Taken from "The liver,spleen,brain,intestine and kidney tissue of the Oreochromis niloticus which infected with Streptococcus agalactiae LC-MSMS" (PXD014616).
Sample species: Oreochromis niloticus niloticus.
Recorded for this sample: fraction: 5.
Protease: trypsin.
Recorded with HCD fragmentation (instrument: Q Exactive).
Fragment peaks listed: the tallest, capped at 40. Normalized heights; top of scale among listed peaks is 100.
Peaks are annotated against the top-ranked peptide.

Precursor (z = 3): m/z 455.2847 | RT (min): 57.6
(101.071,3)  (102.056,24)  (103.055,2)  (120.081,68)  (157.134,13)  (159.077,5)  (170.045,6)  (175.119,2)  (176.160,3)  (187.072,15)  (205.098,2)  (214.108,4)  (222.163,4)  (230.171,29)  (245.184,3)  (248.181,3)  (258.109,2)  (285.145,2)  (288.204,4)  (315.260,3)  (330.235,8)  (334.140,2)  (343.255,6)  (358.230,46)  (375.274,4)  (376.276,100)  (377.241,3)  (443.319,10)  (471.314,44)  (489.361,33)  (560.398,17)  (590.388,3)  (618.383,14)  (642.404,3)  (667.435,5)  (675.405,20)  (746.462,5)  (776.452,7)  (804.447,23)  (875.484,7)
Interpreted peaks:
376.276	y1
120.081	imm F
358.230	b1
471.314	b2
489.361	y2
230.171	cleaved tag
102.056	imm E
804.447	b5
675.405	b4
560.398	y3
187.072	internal GE
618.383	b3
443.319	a2
330.235	a1
776.452	a5
875.484	b6
746.462	y5
159.077	internal GE-CO
101.071	imm Q
245.184	y2 2+
590.388	a3
258.109	internal GEA
205.098	internal FG
334.140	internal FGE
Possible sequences:
1) [TMT6plex]-QIFGEAIK[TMT6plex] (confidence 99%)
Modified residues: a TMT 6/10/11-plex tag on the N-terminus and a TMT 6/10/11-plex tag on K8
Precursor mass error: +3.4 ppm
Share of listed intensity explained: 88%
Bonds covered: 7 of 7
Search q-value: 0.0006
Protein match: Cathepsin D (CTSD, A0A669DGX3)
Species: Oreochromis niloticus
Order not shown by the fragments: none